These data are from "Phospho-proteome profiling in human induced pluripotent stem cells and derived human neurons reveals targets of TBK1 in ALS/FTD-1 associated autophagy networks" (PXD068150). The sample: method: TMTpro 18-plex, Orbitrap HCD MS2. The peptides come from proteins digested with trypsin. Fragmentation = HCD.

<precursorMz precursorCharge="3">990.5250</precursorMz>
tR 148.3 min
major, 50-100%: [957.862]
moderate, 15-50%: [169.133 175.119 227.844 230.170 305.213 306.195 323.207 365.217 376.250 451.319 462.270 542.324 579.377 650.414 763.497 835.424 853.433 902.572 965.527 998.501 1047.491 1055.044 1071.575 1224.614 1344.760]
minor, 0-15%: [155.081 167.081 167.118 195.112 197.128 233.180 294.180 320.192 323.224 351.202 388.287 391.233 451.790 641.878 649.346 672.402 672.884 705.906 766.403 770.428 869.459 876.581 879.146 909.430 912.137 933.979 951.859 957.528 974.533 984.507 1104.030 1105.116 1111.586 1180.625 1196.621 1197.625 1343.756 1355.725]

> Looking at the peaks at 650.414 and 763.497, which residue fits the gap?
Observed difference: 113.083. Matching residue: leucine or isoleucine (L/I). Residue mass: 113.084.

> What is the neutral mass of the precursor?
Computed: 2968.553 Da. Method: (m/z − 1.00728) × 3.

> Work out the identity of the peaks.
* 451.319 = y1 +K[+304.2071]
* 579.377 = y2 +Q
* 650.414 = y3 +A
* 763.497 = y4 +L
* 876.581 = y5 +I
* 641.878 = b6 2+
* 705.906 = b7 2+ +Q
* 770.428 = b8 2+ +E
* 1047.491 = b12 2+
* 1104.030 = b13 2+ +I
* 869.459 = b10-H3PO4 2+
* 933.979 = b11-H3PO4 2+
* 998.501 = b12-H3PO4 2+
* 1055.044 = b13-H3PO4 2+
* 1111.586 = b14-H3PO4 2+
* 957.862 = p-H3PO4 3+
* 305.213 = cleaved tag

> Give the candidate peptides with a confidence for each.
[+304.2071]-SLK[+304.2071]ESEQES[+79.9663]EEEILAQK[+304.2071] - very strong, 99%

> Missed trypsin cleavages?
Cleavage was missed after K3, for a total of 1.

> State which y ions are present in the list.
y1, y2, y3, y4 and y5.

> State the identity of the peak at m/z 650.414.
m/z: 650.414 | Ion: y3 | Description: the last 3 residues (AQK), charge 1+

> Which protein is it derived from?
HIRA-interacting protein 3 (HIRIP3, Q9BW71), residues 219 to 235.